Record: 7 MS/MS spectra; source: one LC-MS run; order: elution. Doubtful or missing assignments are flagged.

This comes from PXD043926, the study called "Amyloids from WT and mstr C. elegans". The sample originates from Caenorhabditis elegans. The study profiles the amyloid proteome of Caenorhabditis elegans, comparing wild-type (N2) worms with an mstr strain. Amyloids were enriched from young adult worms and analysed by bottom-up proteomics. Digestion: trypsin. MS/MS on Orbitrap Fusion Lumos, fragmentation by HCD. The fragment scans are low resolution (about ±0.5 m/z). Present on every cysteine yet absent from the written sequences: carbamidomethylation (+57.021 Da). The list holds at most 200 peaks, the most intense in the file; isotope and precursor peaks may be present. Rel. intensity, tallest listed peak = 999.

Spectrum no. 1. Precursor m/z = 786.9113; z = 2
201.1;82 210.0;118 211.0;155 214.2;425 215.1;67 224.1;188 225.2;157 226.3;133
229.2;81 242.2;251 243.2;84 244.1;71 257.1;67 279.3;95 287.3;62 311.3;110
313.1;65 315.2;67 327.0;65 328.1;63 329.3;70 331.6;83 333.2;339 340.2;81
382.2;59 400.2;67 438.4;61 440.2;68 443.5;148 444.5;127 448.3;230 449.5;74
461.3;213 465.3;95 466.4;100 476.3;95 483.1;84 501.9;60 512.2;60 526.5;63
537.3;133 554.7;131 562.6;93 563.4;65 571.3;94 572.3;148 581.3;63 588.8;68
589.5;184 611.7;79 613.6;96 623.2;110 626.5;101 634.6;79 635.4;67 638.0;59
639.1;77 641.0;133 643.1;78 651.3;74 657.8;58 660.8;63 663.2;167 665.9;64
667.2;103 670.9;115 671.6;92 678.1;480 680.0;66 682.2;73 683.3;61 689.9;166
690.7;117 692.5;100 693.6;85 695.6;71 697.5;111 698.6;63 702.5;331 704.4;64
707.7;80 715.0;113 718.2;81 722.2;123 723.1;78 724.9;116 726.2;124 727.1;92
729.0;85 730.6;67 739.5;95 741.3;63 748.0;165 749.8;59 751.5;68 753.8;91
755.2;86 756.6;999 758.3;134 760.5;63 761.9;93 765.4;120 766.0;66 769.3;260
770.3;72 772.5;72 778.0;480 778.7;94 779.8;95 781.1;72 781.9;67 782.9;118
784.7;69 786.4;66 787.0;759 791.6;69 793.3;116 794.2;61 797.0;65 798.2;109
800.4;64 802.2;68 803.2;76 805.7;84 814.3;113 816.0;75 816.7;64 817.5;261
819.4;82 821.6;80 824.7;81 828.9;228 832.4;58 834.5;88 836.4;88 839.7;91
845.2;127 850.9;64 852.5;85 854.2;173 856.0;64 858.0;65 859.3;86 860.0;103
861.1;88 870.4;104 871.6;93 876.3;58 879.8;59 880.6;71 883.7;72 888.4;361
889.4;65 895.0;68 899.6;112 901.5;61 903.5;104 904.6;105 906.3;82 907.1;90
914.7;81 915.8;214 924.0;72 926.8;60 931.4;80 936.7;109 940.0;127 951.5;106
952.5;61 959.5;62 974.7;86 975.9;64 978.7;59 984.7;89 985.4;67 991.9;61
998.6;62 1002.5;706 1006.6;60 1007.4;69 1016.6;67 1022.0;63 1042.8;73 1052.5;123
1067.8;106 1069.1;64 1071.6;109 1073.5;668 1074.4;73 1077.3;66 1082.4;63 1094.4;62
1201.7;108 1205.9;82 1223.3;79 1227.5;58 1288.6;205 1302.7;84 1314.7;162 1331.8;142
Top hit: QLSK(carb)ANADIQQWK (prob. 90%)
Calculated mass: 1571.8056 Da
Organism: Caenorhabditis elegans
Explained peaks: a(2) 214.2 | b(2)-H2O 224.1 | b(2) 242.2 | b(3)-H2O 311.3 | y(2)-H2O 315.2 | b(3) 329.3 | y(2) 333.2 | y(3) 461.3 | b(5) 571.3 | y(4) 589.5 | y(5) 702.5 | b(7)-NH3 739.5 | b(7) 756.6 | precursor-H2O++ 778.0 | y(6)-NH3 800.4 | y(6) 817.5 | y(7) 888.4 | y(7) 13C 889.4 | y(8) 1002.5 | y(9) 1073.5 | y(9) 13C 1074.4 | y(11) 1331.8

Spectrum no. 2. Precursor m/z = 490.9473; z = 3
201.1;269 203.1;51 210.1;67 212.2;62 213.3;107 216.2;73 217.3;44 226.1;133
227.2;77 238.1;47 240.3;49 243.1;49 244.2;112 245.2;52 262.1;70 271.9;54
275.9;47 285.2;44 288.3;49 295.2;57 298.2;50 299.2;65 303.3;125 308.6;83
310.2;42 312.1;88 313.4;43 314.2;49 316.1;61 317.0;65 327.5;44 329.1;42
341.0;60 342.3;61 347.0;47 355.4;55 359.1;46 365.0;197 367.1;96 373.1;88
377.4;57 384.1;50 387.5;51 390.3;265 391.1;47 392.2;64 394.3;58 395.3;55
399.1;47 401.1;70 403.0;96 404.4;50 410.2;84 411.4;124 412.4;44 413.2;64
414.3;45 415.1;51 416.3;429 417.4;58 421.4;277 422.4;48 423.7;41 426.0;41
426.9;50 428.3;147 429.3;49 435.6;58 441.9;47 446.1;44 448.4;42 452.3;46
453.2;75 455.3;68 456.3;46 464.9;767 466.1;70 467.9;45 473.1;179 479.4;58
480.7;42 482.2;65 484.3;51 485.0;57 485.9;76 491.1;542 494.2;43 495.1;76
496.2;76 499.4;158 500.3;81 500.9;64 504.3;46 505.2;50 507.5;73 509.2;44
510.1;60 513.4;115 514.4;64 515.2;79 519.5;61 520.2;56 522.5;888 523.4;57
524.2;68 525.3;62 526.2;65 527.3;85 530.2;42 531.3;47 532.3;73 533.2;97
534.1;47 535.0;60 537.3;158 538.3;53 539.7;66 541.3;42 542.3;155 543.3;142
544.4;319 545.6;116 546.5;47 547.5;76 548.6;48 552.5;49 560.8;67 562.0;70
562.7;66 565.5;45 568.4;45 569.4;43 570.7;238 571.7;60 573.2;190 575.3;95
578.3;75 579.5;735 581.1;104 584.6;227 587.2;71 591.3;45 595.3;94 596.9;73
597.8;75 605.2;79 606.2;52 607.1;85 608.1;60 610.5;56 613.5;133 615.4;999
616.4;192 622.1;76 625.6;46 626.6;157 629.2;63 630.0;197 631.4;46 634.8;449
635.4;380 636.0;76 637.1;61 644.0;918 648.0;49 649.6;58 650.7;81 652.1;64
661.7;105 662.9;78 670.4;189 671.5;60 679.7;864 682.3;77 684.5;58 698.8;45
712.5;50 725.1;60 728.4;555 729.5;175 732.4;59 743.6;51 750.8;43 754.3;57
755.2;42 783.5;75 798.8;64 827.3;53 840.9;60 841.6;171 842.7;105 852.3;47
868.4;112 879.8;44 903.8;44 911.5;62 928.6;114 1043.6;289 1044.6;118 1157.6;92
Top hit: LAENN(deam)SIIAKLQR (prob. 98%)
Calculated mass: 1469.8202 Da
Organism: Caenorhabditis elegans
Explained peaks: y(2) 303.3 | b(3) 314.2 | y(6)++ 365.0 | b(4)-H2O 410.2 | y(3) 416.3 | y(3) 13C 417.4 | y(7)++ 421.4 | b(4) 428.3 | b(4) 13C 429.3 | y(8)++ 464.9 | y(9)-H2O++ 513.4 | y(9)++ 522.5 | y(4)-NH3 527.3 | y(4) 544.4 | y(4) 13C 545.6 | y(10)++ 579.5 | y(5) 615.4 | y(5) 13C 616.4 | y(11)-H2O++ 634.8 | y(11)++ 644.0 | y(12)++ 679.7 | y(6) 728.4 | y(6) 13C 729.5 | y(7) 841.6 | y(7) 13C 842.7 | y(8) 928.6 | y(9) 1043.6 | y(9) 13C 1044.6 | y(10) 1157.6

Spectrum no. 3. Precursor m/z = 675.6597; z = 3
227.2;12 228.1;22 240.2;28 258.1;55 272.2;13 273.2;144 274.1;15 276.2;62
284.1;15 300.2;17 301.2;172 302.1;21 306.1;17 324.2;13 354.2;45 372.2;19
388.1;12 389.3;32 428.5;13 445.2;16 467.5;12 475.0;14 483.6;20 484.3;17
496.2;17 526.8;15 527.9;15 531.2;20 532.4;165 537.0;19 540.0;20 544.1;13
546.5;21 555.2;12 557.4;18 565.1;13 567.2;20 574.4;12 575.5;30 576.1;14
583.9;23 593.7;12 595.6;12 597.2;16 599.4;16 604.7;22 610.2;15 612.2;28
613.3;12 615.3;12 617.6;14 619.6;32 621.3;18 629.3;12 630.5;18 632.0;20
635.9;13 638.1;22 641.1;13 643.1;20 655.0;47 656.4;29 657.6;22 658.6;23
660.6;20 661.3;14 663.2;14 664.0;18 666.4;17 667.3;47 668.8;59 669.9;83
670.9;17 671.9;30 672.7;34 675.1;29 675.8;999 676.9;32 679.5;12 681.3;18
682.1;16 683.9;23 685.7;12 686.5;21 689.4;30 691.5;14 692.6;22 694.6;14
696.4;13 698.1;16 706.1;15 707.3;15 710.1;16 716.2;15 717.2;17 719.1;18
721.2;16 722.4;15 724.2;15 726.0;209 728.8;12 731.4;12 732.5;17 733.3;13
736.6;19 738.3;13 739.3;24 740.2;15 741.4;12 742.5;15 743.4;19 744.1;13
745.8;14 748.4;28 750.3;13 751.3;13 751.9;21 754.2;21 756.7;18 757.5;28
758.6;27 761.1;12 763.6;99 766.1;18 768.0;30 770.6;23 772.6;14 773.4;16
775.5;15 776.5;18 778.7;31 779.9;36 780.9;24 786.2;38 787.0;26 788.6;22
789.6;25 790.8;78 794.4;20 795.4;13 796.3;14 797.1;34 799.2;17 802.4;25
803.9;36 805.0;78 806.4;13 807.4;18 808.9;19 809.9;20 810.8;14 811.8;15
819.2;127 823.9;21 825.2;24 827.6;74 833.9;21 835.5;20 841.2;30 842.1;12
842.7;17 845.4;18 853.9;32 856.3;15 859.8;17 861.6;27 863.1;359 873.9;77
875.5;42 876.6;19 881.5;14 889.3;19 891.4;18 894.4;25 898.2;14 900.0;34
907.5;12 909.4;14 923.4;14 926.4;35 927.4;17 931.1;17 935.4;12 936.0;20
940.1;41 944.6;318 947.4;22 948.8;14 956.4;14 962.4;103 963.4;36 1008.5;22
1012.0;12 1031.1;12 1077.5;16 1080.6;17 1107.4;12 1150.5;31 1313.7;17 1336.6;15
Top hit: HYAGTVRYN(deam)CLNWLEK (prob. 90%)
Calculated mass: 2023.9574 Da
Explained peaks: y(2)-H2O 258.1 | a(2) 273.2 | y(2) 276.2 | b(2) 301.2 | b(3)-H2O 354.2 | y(3) 389.3 | b(9)++ 532.4 | y(4) 575.5 | b(6) 629.3 | b(11)++ 668.8 | precursor-H2O+++ 669.9 | y(5) 689.4 | b(12)++ 726.0 | b(13)++ 819.2 | y(13)++ 827.6 | y(14)-H2O++ 853.9 | y(14)++ 863.1 | b(14)++ 875.5 | b(15)++ 940.1 | y(15)++ 944.6 | y(7) 962.4 | y(7) 13C 963.4 | y(8) 1077.5 | b(11) 1336.6

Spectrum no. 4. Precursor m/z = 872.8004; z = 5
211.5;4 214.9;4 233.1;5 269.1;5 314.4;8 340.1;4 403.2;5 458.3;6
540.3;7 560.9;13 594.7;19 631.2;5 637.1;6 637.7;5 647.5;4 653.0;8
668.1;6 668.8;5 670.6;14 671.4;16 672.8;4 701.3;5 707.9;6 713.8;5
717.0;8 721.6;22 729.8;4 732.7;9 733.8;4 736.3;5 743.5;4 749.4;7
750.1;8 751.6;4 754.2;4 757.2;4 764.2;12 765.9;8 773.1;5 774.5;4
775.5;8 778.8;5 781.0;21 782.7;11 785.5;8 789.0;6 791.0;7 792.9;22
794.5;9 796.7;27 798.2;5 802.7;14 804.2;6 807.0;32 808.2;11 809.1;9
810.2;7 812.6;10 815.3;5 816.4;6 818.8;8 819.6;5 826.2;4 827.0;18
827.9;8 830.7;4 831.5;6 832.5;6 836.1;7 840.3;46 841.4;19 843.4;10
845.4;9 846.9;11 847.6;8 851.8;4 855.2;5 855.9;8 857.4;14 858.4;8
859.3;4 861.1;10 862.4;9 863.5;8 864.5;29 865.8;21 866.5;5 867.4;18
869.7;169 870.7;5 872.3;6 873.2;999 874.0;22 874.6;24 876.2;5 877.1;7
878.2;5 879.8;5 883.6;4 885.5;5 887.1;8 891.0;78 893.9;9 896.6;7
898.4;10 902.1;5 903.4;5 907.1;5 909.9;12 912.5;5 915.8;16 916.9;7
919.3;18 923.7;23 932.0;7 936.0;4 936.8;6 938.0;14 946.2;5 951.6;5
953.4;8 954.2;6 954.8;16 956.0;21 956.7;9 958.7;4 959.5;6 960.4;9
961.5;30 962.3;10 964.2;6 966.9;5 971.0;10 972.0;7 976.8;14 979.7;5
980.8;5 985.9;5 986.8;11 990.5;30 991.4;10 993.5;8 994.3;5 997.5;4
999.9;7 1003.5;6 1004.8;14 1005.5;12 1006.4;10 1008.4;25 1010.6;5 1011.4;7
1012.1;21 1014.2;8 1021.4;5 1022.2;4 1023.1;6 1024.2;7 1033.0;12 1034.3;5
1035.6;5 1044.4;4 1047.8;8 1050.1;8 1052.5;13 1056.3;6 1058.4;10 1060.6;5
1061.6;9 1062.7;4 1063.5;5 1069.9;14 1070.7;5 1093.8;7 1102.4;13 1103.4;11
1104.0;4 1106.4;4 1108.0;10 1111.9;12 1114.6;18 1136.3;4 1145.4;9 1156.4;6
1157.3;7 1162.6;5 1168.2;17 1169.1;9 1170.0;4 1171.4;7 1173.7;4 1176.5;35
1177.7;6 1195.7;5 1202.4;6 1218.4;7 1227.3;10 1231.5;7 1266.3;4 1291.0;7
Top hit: MTVAHMWYDETIHECDTTETQTSQ(deam)EKRTGASFEALVR (prob. 35%); else MTVAHMWYDETIHECDTTETQTSQEKRTGASFEALVR as its M+1 isotope (prob. 30%)
Either deamidation, or the instrument picked a heavier isotope.
Explained peaks for the leading candidate: b(2) 233.1 | b(4) 403.2 | y(4) 458.3 | b(5) 540.3 | b(6) 671.4 | b(7) 857.4 | b(7) 13C 858.4 | y(16)++ 891.0 | y(24)+++ 915.8 | b(23)+++ 923.7 | y(25)+++ 961.5

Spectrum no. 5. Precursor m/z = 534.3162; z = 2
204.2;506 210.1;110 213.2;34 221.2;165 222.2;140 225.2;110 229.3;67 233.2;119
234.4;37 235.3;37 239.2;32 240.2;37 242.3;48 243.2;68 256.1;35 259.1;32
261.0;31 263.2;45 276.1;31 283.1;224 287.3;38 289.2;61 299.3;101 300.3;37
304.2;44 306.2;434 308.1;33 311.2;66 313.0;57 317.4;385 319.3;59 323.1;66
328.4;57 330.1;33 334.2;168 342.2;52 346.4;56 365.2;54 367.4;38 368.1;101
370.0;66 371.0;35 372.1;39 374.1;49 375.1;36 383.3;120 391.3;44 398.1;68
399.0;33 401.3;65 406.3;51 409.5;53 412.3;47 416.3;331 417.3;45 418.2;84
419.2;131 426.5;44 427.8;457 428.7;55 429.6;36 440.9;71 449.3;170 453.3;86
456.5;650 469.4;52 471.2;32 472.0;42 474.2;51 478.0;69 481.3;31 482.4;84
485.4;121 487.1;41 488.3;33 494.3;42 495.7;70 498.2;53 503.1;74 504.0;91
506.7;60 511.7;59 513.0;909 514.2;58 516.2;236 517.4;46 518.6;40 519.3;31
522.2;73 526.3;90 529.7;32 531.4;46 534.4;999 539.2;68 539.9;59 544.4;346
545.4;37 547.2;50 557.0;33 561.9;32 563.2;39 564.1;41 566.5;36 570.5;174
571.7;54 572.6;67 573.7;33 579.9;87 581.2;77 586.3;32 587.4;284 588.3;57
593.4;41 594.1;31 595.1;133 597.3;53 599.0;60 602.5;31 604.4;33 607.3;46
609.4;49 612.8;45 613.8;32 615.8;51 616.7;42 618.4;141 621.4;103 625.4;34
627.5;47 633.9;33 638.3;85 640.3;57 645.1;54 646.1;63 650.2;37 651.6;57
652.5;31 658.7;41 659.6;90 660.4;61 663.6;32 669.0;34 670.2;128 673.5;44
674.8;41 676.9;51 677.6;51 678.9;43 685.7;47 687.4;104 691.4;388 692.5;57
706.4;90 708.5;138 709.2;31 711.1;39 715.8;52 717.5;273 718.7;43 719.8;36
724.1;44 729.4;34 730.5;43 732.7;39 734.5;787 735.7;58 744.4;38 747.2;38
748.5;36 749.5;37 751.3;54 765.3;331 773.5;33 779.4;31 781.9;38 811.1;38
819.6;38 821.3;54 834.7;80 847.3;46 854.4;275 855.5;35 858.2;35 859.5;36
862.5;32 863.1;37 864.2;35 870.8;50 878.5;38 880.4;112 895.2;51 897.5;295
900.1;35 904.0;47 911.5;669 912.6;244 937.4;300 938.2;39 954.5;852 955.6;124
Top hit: LGYFK(carb)VLGK (prob. 85%)
Calculated mass: 1066.6175 Da
Organism: Caenorhabditis elegans
Explained peaks: y(2) 204.2 | y(3)-H2O 299.3 | a(3) 306.2 | y(3) 317.4 | b(3) 334.2 | y(4) 416.3 | y(4) 13C 417.3 | y(7)++ 449.3 | b(4) 481.3 | y(5) 587.4 | y(5) 13C 588.3 | y(6)-NH3 717.5 | y(6) 734.5 | y(6) 13C 735.7 | y(7) 897.5 | y(8) 954.5 | y(8) 13C 955.6

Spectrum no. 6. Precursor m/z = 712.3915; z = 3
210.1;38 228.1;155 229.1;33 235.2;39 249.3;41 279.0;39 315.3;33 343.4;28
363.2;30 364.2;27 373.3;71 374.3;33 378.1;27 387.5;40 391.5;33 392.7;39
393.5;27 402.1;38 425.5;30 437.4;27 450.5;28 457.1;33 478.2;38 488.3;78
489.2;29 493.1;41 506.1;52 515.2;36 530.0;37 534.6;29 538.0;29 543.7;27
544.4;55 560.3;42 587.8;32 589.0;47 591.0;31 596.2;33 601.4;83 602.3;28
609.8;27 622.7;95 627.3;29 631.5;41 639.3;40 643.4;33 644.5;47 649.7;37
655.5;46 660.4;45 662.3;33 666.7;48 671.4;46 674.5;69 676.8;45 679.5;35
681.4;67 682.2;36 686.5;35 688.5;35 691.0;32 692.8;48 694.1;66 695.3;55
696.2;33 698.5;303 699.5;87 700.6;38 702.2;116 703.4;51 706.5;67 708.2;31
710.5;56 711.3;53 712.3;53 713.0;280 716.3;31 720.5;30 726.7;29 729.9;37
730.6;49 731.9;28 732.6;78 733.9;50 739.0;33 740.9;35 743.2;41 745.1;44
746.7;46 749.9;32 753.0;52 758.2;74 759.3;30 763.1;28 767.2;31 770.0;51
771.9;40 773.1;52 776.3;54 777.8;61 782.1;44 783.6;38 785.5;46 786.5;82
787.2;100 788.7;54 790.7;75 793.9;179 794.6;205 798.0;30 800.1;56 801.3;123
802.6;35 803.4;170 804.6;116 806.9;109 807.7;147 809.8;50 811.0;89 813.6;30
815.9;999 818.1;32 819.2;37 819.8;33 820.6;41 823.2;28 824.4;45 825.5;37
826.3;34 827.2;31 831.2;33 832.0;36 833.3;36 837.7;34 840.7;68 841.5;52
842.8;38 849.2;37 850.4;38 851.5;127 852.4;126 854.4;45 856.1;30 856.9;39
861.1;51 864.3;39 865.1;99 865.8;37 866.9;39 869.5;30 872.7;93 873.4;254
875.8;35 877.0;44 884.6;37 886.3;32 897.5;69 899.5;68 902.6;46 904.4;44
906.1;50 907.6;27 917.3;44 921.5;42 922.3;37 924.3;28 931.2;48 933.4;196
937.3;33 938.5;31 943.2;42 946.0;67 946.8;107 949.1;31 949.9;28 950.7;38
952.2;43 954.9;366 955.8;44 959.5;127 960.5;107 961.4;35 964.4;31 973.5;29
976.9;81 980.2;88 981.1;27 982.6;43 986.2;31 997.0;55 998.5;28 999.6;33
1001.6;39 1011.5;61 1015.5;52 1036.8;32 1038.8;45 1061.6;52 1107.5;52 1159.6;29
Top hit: none found

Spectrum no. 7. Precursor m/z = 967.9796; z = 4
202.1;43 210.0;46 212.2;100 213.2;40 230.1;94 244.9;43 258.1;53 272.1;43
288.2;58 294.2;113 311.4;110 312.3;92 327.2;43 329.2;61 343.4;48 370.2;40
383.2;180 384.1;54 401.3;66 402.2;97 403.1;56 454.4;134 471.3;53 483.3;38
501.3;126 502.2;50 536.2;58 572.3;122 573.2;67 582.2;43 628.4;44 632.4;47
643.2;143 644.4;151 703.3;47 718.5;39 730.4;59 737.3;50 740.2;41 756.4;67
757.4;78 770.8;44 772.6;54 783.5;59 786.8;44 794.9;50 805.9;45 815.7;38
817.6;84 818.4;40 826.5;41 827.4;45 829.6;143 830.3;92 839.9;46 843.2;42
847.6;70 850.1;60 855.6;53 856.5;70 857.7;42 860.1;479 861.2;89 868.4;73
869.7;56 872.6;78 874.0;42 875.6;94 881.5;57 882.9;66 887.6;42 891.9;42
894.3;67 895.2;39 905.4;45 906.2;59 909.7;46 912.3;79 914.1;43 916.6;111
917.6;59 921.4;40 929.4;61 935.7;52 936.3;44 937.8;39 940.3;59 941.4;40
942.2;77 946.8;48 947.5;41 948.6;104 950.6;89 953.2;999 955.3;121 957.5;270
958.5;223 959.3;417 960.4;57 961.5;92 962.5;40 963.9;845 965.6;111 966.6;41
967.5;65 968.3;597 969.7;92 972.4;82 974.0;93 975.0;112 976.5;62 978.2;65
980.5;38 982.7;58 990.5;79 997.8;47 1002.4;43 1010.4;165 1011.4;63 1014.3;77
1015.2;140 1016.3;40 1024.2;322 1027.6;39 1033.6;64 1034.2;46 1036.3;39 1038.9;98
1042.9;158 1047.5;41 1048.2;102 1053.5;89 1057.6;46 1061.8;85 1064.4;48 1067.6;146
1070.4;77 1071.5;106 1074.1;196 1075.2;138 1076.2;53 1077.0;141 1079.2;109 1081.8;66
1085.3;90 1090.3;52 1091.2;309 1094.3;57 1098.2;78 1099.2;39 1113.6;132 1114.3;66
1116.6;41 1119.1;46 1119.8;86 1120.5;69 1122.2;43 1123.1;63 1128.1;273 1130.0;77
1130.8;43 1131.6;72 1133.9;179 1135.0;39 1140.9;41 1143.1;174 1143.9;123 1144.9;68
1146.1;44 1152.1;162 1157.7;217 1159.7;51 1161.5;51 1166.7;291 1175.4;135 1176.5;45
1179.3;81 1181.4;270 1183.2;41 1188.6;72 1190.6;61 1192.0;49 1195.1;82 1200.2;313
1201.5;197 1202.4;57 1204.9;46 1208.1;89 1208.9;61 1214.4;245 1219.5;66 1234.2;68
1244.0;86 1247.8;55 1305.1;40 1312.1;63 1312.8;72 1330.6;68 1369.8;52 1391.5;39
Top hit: QTVAAQAK(carb)NYQHEAEQLQESLEEEIEGKNEILR (prob. 75%)
Explained peaks: b(2)-H2O 212.2 | b(2) 230.1 | y(2) 288.2 | b(3) 329.2 | y(3)-H2O or b(4)-NH3 383.2 | y(3) 401.3 | b(5) 471.3 | y(5) 644.4 | y(7) or y(21)+++ 829.6 | b(9) 955.3 | precursor-H2O++++ 963.9 | y(24)+++ 972.4 | y(25)+++ 1010.4 | y(17)++ 1015.2 | y(9)-H2O 1053.5 | y(9) 1071.5 | y(18)++ 1079.2 | y(27)+++ 1091.2 | y(19)++ 1143.9 | y(20)++ 1179.3 | y(21)++ 1244.0